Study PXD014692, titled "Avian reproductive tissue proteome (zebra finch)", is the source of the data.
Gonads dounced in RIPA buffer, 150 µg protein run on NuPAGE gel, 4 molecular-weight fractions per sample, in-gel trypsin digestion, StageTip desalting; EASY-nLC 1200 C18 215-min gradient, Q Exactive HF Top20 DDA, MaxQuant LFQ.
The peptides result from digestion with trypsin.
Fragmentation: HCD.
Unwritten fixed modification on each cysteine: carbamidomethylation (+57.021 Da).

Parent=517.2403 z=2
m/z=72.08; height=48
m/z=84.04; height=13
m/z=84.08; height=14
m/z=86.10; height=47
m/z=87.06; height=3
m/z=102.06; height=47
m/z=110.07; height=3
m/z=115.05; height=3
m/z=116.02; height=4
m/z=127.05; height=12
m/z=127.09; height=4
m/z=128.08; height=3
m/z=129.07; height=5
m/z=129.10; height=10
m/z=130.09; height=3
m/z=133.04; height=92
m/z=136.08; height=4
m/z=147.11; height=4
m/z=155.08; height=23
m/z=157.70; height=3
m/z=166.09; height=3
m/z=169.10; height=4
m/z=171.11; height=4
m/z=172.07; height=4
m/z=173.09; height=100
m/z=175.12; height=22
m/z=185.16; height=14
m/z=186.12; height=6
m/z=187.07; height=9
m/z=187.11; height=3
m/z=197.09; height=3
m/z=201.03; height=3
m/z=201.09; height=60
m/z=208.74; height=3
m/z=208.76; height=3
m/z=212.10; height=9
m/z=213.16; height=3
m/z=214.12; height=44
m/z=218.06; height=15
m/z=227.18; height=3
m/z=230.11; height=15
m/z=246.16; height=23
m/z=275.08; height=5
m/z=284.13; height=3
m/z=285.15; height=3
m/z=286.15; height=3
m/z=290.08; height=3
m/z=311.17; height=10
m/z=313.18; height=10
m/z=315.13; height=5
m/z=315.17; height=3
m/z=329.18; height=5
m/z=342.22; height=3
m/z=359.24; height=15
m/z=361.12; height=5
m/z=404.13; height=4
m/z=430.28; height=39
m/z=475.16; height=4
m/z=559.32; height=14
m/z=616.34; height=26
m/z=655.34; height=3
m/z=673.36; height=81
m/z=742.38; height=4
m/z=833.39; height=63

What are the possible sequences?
{"AECGGEALAR": "almost certain"}

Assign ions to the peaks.
84.04 immonium E-H2O, 86.10 immonium L/I, 87.06 internal GG-CO, 102.06 immonium E, 115.05 internal GG, 133.04 immonium C(cam), 173.09 a2, 175.12 y1, 187.07 internal GE, 201.09 b2, 218.06 internal CG, 246.16 y2, 275.08 internal CGG, 290.08 internal EC, 315.13 internal GGEA, 342.22 y3-NH3, 359.24 y3, 361.12 b3, 404.13 internal ECGG, 430.28 y4, 475.16 b5, 559.32 y5, 616.34 y6, 673.36 y7, 833.39 y8

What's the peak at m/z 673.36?
The ion y7 accounts for m/z 673.36: the last 7 residues (GGEALAR), charge 1+.